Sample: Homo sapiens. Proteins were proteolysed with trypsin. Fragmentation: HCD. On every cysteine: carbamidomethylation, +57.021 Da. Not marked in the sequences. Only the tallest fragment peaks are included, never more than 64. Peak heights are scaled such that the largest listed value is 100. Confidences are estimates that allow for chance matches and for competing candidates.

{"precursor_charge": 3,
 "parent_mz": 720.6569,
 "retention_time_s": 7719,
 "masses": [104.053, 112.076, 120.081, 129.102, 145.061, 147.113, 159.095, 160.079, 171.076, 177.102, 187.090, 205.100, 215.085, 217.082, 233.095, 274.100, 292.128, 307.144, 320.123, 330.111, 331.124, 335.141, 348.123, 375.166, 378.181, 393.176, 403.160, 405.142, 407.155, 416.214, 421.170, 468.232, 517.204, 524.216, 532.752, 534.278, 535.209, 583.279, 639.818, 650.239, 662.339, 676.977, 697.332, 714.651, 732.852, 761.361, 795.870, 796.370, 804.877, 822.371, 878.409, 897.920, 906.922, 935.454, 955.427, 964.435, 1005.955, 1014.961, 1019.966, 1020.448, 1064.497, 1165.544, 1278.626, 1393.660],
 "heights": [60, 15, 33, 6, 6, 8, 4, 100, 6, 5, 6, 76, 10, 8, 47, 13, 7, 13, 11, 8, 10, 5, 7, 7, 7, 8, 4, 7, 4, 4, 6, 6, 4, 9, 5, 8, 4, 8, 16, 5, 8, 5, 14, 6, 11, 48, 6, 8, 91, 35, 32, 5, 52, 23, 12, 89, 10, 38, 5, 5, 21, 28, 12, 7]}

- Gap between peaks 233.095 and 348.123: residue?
  Gap 115.028: asparagine (N) with deamidation, residue mass 115.027.

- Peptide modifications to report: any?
  Yes. What should be reported: deamidation on N3.

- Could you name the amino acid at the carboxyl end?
  K (lysine).

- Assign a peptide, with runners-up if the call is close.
  MTN[Deamidated]GFSGADLTEICQRACK - 99%

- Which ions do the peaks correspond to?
  804.877,y14++
964.435,y17++
205.100,a2+
104.053,immonium M
906.922,y16++
761.361,y13++
233.095,b2+
1014.961,y18++
822.371,y6+
120.081,immonium F
878.409,y15++
1165.544,y9+
935.454,y7+
1064.497,y8+
639.818,y10++
697.332,y11++
307.144,y2+
955.427,y17-H2O++
1278.626,y10+
732.852,y12++
320.123,internal N[Deamidated]GF
331.124,internal SGAD
1005.955,y18-H2O++
215.085,b2-H2O+
796.370,y14-NH3++
217.082,internal TN[Deamidated]
330.111,b3-H2O+
583.279,y9++
534.278,y4+
662.339,y5+
147.113,y1+
292.128,internal GFS
348.123,b3+
1393.660,y11+
405.142,b4+
378.181,y3+
795.870,y14-H2O++
129.102,y1-H2O+
714.651,precursor-H2O+++
145.061,internal SG
468.232,y7++
421.170,internal TN[Deamidated]GF
897.920,y16-H2O++
676.977,y18+++
532.752,y8++
407.155,internal N[Deamidated]GFS